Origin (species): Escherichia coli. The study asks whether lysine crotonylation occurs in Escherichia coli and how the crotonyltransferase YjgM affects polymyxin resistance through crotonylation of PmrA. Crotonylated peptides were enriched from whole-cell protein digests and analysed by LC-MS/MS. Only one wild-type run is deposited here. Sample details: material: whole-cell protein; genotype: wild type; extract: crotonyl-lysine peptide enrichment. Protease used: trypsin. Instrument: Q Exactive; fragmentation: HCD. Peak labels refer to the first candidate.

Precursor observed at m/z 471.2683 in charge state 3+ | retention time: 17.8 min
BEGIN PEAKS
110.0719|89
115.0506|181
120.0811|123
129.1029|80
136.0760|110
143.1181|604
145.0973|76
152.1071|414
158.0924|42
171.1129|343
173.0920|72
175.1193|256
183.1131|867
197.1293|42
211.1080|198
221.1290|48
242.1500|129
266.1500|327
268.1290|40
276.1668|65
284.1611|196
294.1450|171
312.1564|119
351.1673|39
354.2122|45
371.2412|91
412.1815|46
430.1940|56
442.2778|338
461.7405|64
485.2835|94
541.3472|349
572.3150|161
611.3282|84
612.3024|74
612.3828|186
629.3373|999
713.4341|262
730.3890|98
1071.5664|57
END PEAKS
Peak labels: a_2 at 143.1181 | y_4 at 541.3472 | b_2 at 171.1129 | y_3 at 442.2778 | y_6 at 713.4341 | y_1 at 175.1193 | y_5 at 612.3828 | b_3 at 242.1500 | y_2 at 371.2412 | y_2-17 at 354.2122 | y_1-17 at 158.0924
Potential peptides:
* AVAVDSGVTAVAK[Crotonyl]R, probability 99%
PTMs: crotonylation on K13
Elemental formula: C61H106N18O20
Calculated mass: 1410.7831 Da
Precursor mass error: -0.0 ppm
Protein's organism: Escherichia coli
Order not fixed by the main ion series: A1-V2, V4-V8